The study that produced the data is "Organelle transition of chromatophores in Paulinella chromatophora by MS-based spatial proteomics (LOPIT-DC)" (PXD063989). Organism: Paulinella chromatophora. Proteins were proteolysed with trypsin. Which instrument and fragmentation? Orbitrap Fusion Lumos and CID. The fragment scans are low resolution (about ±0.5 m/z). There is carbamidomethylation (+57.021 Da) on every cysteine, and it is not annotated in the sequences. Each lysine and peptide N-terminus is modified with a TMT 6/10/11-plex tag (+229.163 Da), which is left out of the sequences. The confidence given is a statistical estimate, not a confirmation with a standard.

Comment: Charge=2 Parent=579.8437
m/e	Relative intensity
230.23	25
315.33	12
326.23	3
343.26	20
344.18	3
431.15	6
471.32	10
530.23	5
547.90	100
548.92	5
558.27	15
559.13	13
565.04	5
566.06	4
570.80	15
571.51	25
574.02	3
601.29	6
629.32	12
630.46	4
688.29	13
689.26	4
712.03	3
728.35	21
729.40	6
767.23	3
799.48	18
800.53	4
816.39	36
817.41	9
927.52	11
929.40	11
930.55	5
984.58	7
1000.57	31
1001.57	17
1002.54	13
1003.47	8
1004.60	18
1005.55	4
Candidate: IQSAVAQGR [firm]
Modified residues: only the fixed ones | Chemical formula: C46[13C]4H88N15[15N]O15 | Calculated monoisotopic mass: 1157.6720 Da | Matched intensity: 43% | Backbone bonds with an ion: 8 of 8 | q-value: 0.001 | Precursor neutral mass: 1157.673 Da | Order not shown by the fragments: none
Labelled peaks:
y4	431.15
y6	601.29
y7	688.29
y8	816.39
b1	343.26
b2	471.32
b3	558.27
b4	629.32
b5	728.35
b6	799.48
b7	927.52
b8	984.58
a1	315.33
p-H2O 2+	570.80
b4 isotope	630.46
y7 isotope	689.26
b5 isotope	729.40
b6 isotope	800.53
y8 isotope	817.41